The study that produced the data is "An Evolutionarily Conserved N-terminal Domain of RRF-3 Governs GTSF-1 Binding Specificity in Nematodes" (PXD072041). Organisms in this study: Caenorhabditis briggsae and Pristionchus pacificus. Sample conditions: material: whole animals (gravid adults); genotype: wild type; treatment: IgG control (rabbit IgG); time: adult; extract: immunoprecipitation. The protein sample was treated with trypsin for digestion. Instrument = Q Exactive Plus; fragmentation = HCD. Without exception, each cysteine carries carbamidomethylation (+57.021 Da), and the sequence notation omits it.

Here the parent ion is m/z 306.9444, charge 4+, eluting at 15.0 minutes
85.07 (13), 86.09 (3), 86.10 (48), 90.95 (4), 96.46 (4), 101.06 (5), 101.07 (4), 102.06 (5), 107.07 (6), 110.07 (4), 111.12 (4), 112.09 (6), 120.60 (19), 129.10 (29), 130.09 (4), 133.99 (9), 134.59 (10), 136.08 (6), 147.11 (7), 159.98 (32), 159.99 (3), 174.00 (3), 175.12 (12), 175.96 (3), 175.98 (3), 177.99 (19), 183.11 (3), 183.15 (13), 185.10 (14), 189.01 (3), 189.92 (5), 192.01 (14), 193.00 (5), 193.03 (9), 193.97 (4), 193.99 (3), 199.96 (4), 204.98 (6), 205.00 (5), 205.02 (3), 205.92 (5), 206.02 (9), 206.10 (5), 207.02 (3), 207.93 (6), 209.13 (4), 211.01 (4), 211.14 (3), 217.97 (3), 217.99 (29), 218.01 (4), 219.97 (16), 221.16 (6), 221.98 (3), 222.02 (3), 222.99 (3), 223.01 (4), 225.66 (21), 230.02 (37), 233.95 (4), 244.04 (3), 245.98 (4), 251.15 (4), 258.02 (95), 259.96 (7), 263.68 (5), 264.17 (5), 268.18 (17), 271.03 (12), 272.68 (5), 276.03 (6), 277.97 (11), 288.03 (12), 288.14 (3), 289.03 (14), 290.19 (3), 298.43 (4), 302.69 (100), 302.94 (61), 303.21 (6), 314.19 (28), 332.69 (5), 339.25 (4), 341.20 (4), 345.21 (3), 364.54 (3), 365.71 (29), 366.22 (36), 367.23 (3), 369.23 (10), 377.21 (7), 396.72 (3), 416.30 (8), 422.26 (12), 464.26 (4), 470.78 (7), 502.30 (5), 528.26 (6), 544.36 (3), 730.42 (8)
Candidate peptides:
- KRPIGEQLKR 99%
PTMs: none
Formula: C53H97N19O14
Precursor error: +1.8 ppm
Share of listed intensity explained: 39%
Bonds covered: 8 of 9
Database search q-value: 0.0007
Protein match: MICOS complex subunit MIC60 (WBGene00099907, A0A8R1YAP5)
Residues: 692-701
Taxon: Pristionchus pacificus
Neutral mass: 1223.748 Da
Residues whose order the peaks leave open: G5-E6
What each peak is: 86.10 = Imm-L/I; 101.07 = Imm-Q; 102.06 = Imm-E; 112.09 = Imm-R-NH3; 134.59 = b2-NH3^2; 175.12 = y1; 264.17 = y4-NH3^2; 268.18 = b2-NH3; 272.68 = y4^2; 302.69 = precursor-NH3^4; 302.94 = precursor-NH3^4 13C; 303.21 = y2; 314.19 = y8^3; 332.69 = b6-NH3^2; 341.20 = b6^2; 365.71 = y6^2; 366.22 = y9^3; 396.72 = b7-NH3^2; 416.30 = y3; 422.26 = y7^2; 470.78 = y8^2; 544.36 = y4; 730.42 = y6